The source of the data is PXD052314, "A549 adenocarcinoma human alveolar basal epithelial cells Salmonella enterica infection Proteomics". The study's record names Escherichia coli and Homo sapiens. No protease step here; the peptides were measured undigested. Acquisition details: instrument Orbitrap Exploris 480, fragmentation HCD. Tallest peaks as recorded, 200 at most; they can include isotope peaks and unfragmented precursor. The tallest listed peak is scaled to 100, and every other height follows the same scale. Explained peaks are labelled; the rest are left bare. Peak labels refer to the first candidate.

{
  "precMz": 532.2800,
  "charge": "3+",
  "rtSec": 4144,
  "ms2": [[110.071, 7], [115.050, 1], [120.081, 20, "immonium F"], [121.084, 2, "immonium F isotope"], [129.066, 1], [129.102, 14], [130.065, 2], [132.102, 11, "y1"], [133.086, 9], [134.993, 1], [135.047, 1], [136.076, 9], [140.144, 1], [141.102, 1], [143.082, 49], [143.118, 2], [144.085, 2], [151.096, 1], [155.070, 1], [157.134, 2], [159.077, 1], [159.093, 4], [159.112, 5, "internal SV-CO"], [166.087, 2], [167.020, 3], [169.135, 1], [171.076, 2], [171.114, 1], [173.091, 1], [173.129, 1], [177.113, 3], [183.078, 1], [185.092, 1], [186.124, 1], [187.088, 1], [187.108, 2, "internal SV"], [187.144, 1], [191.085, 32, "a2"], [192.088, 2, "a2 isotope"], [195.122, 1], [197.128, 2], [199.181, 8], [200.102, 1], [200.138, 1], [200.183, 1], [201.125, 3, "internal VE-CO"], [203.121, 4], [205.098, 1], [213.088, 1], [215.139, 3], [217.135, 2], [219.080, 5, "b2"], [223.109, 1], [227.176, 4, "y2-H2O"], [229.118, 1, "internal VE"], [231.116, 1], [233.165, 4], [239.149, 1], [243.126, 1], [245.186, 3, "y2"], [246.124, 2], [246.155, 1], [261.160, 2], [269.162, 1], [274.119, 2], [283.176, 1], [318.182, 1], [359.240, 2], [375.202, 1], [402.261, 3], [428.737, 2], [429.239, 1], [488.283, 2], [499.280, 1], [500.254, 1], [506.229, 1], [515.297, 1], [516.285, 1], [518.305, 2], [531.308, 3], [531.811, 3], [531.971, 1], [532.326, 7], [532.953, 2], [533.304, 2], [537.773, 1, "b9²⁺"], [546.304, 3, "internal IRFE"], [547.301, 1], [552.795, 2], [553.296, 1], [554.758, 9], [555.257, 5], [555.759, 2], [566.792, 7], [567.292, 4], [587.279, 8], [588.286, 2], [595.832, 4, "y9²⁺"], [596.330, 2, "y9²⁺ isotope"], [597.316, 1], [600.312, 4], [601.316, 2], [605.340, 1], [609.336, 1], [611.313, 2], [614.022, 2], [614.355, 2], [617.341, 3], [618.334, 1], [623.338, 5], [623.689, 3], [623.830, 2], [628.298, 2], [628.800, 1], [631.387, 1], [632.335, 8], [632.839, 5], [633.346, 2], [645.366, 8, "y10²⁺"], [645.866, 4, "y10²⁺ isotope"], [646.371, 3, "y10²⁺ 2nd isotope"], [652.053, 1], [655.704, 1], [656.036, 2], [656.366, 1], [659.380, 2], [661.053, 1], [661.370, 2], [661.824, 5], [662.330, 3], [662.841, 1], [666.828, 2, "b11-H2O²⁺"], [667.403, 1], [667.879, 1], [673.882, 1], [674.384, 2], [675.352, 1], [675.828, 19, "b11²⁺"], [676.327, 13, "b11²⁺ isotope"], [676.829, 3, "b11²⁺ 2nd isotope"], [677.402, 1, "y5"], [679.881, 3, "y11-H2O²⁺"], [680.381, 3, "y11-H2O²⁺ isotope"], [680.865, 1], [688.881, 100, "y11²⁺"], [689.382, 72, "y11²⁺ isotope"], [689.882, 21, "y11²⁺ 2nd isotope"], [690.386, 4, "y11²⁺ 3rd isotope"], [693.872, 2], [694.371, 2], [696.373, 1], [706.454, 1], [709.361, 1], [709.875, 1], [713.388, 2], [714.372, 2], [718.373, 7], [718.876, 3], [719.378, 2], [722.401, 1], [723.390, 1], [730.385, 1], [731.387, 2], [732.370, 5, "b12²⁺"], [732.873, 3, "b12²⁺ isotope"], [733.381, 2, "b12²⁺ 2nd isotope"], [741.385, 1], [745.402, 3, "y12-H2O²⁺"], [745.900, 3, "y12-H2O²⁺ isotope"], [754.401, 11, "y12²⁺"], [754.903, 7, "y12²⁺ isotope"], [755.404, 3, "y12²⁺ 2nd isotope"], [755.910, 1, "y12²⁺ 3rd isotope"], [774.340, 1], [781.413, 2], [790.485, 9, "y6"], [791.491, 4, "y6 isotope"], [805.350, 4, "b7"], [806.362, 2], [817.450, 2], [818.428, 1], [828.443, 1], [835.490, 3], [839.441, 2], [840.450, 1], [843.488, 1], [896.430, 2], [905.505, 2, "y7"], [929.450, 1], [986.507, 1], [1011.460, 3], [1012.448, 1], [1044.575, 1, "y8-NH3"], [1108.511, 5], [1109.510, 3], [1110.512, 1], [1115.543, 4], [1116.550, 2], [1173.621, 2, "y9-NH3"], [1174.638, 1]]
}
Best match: SMSVERDIRFELL, 99%
Modifications: none
Formula: C69H115N19O22S
Explained intensity: 51%
Bonds covered: 10 of 12
Protein: 26S proteasome regulatory subunit 7 (PSMC2, P35998)
Location: 361-373
Measured neutral mass: 1593.818 Da